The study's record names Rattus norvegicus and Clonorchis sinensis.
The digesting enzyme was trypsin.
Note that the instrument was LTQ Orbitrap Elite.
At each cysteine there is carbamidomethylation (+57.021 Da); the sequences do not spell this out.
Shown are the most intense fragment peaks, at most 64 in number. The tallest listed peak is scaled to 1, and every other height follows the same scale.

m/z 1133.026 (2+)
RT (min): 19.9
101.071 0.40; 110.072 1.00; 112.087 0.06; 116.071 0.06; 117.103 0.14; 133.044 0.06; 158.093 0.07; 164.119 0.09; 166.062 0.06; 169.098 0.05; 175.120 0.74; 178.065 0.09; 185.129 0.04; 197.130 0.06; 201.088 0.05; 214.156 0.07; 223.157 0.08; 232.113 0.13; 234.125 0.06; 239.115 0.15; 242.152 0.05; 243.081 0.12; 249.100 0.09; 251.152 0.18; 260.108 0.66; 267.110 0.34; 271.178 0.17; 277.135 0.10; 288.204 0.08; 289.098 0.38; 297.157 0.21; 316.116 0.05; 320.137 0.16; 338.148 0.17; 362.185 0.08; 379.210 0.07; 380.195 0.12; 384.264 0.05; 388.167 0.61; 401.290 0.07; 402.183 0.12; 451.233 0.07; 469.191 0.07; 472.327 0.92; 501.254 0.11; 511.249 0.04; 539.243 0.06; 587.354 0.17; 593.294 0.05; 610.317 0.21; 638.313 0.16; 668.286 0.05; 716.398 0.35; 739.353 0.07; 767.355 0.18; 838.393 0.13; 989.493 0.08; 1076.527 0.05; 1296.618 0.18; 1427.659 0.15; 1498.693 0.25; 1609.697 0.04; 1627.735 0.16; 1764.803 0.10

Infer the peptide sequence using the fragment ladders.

Precursor m/z 1133.026, charge 2+, neutral mass 2264.037 Da.

Here is the y series, read from the C-terminus and starting from water plus a proton (19.018):
y1 175.120: +156.102 = R
y2 288.204: +113.084 = L/I
y3 401.290: +113.086 = L/I
y4 472.327: +71.037 = A
y5 587.354: +115.027 = D
y6 716.398: +129.044 = E
y ion 989.493: +273.095 = possibly C(+57.02) + L/I, or S + W (order not shown)
y ion 1076.527: +87.034 = S
y ion 1296.618: +220.091 = possibly G + Y (order not shown)
y ion 1427.659: +131.041 = M
y ion 1498.693: +71.034 = A
y ion 1627.735: +129.042 = E
y ion 1764.803: +137.068 = H
MH+ minus the last y ion: 500.24 = a gap, left open

b series, read from the N-terminus, beginning at a proton (1.007):
b2 260.108: +259.101 = possibly C(+57.02) + V, or M + Q (order not shown)
b3 388.167: +128.059 = Q
b4 501.254: +113.087 = L/I
b5 638.313: +137.059 = H
b6 767.355: +129.042 = E
b7 838.393: +71.038 = A

Combined: [259.101]QLHEAM[220.091]S[273.095]EDALLR. These steps give only the mass of each gap. Each L may be isoleucine.

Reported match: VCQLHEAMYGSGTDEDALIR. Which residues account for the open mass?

259.101 = VC[+57.0215] (calculated 259.099)
220.091 = YG (calculated 220.085)
273.095 = GTD (calculated 273.096)
The peptide's calculated mass is 2264.020 Da.

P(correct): 99%
Peaks accounted for: 101.071 = imm(Q) | 110.072 = imm(H) | 112.087 = imm(R-NH3) | 133.044 = imm(C(cam)) | 158.093 = y1-NH3+ | 175.120 = y1+ | 185.129 = int. AL | 201.088 = int. EA | 214.156 = int. QL-CO | 223.157 = int. LH-CO | 232.113 = a2+ | 239.115 = int. HE-CO | 242.152 = int. QL | 249.100 = int. HE-H2O | 251.152 = int. LH | 260.108 = b2+ | 267.110 = int. HE | 271.178 = y2-NH3+ | 288.204 = y2+ | 289.098 = int. CQ | 316.116 = int. EDA | 320.137 = int. HEA-H2O | 338.148 = int. HEA | 362.185 = int. LHE-H2O | 379.210 = int. QLH | 380.195 = int. LHE | 384.264 = y3-NH3+ | 388.167 = b3+ | 401.290 = y3+ | 402.183 = int. CQL | 451.233 = int. LHEA | 469.191 = int. HEAM | 472.327 = y4+ | 501.254 = b4+ | 539.243 = int. CQLH | 587.354 = y5+ | 610.317 = a5+ | 638.313 = b5+ | 716.398 = y6+ | 767.355 = b6+ | 838.393 = b7+ | 989.493 = y9+ | 1076.527 = y10+ | 1296.618 = y12+ | 1427.659 = y13+ | 1498.693 = y14+ | 1627.735 = y15+ | 1764.803 = y16+